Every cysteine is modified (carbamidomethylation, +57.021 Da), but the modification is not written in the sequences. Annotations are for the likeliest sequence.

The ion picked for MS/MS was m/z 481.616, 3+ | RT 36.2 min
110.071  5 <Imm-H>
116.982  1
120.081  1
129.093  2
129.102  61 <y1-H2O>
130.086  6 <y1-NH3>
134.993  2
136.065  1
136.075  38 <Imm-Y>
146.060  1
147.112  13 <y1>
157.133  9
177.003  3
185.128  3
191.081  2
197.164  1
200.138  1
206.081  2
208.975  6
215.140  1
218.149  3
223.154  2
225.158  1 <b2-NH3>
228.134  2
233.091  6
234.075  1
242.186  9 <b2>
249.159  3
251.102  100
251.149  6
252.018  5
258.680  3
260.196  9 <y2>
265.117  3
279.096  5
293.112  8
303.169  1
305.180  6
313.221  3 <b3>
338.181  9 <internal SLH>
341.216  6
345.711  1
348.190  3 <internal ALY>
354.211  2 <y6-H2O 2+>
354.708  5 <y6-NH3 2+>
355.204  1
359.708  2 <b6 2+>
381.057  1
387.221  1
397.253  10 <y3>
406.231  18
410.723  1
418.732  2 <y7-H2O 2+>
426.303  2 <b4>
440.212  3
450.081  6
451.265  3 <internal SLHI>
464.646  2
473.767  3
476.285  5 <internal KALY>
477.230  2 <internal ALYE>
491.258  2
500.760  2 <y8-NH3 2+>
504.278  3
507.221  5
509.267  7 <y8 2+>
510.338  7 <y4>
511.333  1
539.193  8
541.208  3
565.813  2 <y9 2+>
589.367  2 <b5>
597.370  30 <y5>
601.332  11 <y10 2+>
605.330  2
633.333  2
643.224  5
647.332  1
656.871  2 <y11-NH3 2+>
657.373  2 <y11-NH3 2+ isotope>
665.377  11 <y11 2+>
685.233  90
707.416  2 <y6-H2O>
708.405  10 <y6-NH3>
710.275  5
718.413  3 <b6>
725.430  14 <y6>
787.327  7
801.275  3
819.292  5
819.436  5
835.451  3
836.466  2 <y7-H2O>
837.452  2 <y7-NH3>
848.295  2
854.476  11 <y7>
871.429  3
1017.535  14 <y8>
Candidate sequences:
#1 LKALYEQSLHIK | 99%
Modified residues: none; Monoisotopic mass: 1441.8293 Da; Source protein: COP9 signalosome complex subunit 2 (COPS2, P61201); Species: Homo sapiens

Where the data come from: Sample: Homo sapiens. Proteolytic enzyme: trypsin. Peptides were fragmented with HCD.